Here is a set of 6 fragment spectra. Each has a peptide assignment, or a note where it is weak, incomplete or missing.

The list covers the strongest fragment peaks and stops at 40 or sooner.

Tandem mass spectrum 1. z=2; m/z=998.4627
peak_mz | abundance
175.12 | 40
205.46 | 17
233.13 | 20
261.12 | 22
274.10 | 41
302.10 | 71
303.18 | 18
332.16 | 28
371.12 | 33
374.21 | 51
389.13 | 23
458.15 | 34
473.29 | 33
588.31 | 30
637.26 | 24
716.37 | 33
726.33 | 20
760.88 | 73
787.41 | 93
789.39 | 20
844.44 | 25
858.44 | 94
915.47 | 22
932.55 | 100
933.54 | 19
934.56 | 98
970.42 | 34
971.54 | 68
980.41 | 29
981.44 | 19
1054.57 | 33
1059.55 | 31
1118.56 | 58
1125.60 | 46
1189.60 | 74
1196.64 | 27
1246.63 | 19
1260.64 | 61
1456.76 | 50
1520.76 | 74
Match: DE(cam)SSPYAAM(ox)LAAQDVAQR
How sure: 30%
Runners-up: (cam)-DESSPYAAM(ox)LAAQDVAQR (prob. 25%); D(cam)ESSPYAAM(ox)LAAQDVAQR (prob. 15%); anything else (prob. 30%)
Positional isomers that this scan does not fully resolve.
Observed mass: 1994.911 Da
Annotated peaks for the leading candidate: 175.12 = y1 | 233.13 = PY-CO internal | 261.12 = PY internal | 274.10 = a2 | 302.10 = b2 | 303.18 = y2 | 332.16 = PYA internal | 371.12 = b3-H2O | 374.21 = y3 | 389.13 = b3 | 458.15 = b4-H2O | 473.29 = y4 | 588.31 = y5 | 716.37 = y6 | 760.88 = y14++ | 787.41 = y7 | 858.44 = y8 | 971.54 = y9 | 1054.57 = y10-CH4SO | 1118.56 = y10 | 1125.60 = y11-CH4SO | 1189.60 = y11 | 1196.64 = y12-CH4SO | 1260.64 = y12 | 1456.76 = y14-CH4SO | 1520.76 = y14

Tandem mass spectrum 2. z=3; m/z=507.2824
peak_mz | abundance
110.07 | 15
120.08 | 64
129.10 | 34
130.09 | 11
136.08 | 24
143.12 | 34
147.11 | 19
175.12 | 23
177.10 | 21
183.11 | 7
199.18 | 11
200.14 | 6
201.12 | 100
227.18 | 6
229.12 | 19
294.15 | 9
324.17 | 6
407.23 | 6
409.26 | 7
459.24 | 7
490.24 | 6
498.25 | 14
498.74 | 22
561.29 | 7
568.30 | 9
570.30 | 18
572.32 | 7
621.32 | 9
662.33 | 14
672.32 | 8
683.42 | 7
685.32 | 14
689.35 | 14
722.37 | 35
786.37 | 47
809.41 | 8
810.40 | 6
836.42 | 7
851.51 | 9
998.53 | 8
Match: AKLEQLFQDEVAK with an M+1 precursor
How sure: 90%
Runners-up: -
Mods: none
Molecular formula: C68H111N17O22
Matched intensity: 41%
Bonds covered: 5 of 12
Observed mass: 1518.825 Da (M+1 peak)
Residues whose order the peaks leave open: A1-K2, L3-L6, D9-A12
Annotated peaks: 120.08 = imm(F) | 129.10 = y1-H2O | 130.09 = y1-NH3 | 147.11 = y1 | 183.11 = b2-NH3 | 200.14 = b2 | 201.12 = y2-NH3 | 407.23 = b7-NH3++ | 561.29 = y5 | 672.32 = y6-NH3 | 689.35 = y6 | 836.42 = y7

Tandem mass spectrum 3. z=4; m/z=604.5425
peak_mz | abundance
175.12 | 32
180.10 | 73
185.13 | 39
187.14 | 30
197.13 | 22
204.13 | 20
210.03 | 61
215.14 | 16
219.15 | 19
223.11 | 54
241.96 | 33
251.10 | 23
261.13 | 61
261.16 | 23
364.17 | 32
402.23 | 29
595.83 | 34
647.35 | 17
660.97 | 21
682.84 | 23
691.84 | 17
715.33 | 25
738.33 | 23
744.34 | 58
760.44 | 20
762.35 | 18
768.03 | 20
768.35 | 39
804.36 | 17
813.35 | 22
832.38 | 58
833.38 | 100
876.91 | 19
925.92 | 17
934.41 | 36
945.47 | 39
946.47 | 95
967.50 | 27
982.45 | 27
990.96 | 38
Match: LASYLDKVQALEEANNDLENK plus a potassium ion in place of a proton (+37.956 Da), site not determined
How sure: 40%
Runners-up: anything else (prob. 60%)
Observed mass: 2414.141 Da
Annotated peaks: 185.13 = b2 | 261.16 = y2 | 660.97 = y17+++ | 715.33 = y18+++ | 744.34 = y19+++ | 768.03 = y20+++ | 768.35 = y20+++ 13C | 804.36 = y14-NH3++ | 833.38 = b15-H2O++ | 876.91 = y15++ | 925.92 = y16-NH3++ | 934.41 = y16++ | 982.45 = y17-NH3++ | 990.96 = y17++

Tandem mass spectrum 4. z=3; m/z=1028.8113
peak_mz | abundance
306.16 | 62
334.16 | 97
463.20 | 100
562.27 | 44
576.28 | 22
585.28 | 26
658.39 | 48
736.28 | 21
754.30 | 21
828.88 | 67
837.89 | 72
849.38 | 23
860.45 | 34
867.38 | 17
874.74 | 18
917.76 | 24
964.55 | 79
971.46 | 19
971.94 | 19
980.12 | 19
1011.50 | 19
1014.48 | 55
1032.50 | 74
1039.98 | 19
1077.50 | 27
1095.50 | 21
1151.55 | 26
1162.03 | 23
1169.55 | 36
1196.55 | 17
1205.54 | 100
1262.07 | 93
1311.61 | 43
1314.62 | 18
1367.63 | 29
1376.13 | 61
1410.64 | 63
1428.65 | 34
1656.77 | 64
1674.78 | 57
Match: FWEVISDEHGID(-h2o)PTGSYHGDSDLQLER
How sure: 15%
Runners-up: FWEVISDEHGIDPTGSYHGD(-h2o)SDLQLER (prob. 10%); FWEVISDEHGIDPT(-h2o)GSYHGDSDLQLER (prob. 10%); FWEVISDEHGIDPTGS(-h2o)YHGDSDLQLER (prob. 5%); anything else (prob. 60%)
Positional isomers that this scan does not fully resolve.
Observed mass: 3083.412 Da
Annotated peaks for the leading candidate: 306.16 = a2 | 334.16 = b2 | 463.20 = b3 | 562.27 = b4 | 576.28 = y10-H2O++ | 585.28 = y10++ | 658.39 = y5 | 828.88 = y15-H2O++ | 837.89 = y15++ | 860.45 = y7 | 874.74 = y24+++ | 917.76 = y25+++ | 971.46 = y18++ | 1014.48 = y9-H2O | 1032.50 = y9 | 1039.98 = y19++ | 1095.50 = y20-H2O++ | 1151.55 = y10-H2O | 1162.03 = y21++ | 1169.55 = y10 | 1196.55 = y22-H2O++ | 1205.54 = y22++ | 1262.07 = y23++ | 1311.61 = y24++ | 1314.62 = y11-H2O | 1367.63 = y25-NH3++ | 1376.13 = y25++ | 1410.64 = b12 | 1656.77 = y15-H2O | 1674.78 = y15

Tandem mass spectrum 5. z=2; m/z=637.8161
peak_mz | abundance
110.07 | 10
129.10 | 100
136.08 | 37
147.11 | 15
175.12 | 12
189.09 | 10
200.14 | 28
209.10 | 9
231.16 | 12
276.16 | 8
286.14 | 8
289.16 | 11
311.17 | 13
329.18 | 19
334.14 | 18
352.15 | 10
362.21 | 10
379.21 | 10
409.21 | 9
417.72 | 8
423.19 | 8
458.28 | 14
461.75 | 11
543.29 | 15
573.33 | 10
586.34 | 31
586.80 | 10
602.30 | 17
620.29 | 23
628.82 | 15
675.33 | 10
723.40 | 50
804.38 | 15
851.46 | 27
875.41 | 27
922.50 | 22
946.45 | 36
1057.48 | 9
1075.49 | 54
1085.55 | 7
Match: AKEAAEQD(cam)VEK
How sure: 55%
Runners-up: AKEAAE(cam)QDVEK (prob. 10%); AKEAAEQDVE(cam)K (prob. 5%); anything else (prob. 30%)
Positional isomers that this scan does not fully resolve.
Observed mass: 1273.618 Da
Annotated peaks for the leading candidate: 129.10 = y1-H2O | 147.11 = y1 | 200.14 = b2 | 276.16 = y2 | 311.17 = b3-H2O | 329.18 = b3 | 602.30 = y10++ | 675.33 = y5 | 804.38 = y6 | 875.41 = y7 | 946.45 = y8 | 1057.48 = y9-H2O | 1075.49 = y9

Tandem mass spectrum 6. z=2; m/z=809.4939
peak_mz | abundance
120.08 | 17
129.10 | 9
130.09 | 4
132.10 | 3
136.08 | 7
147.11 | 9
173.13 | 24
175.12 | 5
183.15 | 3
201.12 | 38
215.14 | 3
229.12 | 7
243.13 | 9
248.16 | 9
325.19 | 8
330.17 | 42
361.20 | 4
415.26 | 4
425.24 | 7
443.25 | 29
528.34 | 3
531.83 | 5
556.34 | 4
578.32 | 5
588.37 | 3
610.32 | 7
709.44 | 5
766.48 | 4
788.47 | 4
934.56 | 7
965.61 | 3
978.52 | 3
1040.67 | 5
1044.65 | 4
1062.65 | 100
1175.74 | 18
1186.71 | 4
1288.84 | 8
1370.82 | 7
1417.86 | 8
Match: none found
Observed mass: 1616.973 Da

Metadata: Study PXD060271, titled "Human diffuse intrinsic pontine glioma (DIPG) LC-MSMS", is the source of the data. Species sampled: Homo sapiens. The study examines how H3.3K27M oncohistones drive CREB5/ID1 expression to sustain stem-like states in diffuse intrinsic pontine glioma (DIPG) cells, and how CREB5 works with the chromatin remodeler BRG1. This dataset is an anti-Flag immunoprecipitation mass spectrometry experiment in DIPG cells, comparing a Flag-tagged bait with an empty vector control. Whole cell lysates pulled down with anti-Flag affinity gel; eluates run on SDS-PAGE, Coomassie-stained, all bands excised and in-gel digested; LC-MS/MS on Q Exactive HF; proteins searched against human UniProt at 1% FDR. Cleaved with trypsin. Run on Q Exactive HF, fragmented with HCD.